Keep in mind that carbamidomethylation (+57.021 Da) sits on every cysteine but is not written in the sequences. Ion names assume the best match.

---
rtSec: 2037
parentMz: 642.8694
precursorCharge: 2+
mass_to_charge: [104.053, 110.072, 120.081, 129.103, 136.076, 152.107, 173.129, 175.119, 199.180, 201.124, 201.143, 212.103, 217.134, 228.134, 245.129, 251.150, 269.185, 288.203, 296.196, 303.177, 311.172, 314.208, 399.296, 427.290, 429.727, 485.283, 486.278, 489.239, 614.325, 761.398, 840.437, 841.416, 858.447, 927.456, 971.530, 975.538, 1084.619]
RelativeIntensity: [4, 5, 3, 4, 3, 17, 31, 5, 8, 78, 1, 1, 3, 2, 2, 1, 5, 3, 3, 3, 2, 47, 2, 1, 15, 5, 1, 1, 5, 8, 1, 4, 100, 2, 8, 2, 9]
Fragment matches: y1 at 175.119, y3 at 485.283, y4 at 614.325, y5 at 761.398, y6 at 858.447, y6^2 at 429.727, y7 at 971.530, y8 at 1084.619, b2 at 201.124, b3 at 314.208, b4 at 427.290, y6-H2O at 840.437, y6-NH3 at 841.416, b3-H2O at 296.196, a2 at 173.129, a4 at 399.296, int PF-CO at 217.134, int PF at 245.129, int NK(+68.03) at 311.172, imm(F) at 120.081
Suggested sequence: TVLIPFENK(+68.03)R, probability 0.99
Modifications: crotonylation on K9
Calculated monoisotopic mass: 1283.7238 Da
Mass error: +0.4 ppm
Intensity explained: 84%
Species: Escherichia coli
Measured neutral mass: 1283.724 Da
Residues whose order the peaks leave open: T1-V2, N8-K9

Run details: Sample: Escherichia coli. The study asks whether lysine crotonylation occurs in Escherichia coli and how the crotonyltransferase YjgM affects polymyxin resistance through crotonylation of PmrA. Crotonylated peptides were enriched from whole-cell protein digests and analysed by LC-MS/MS. Only one wild-type run is deposited here. Recorded for this sample: material: whole-cell protein; genotype: wild type; extract: crotonyl-lysine peptide enrichment. Proteolytic enzyme: trypsin. The peptide ions were fragmented by HCD; the mass spectrometer was Q Exactive.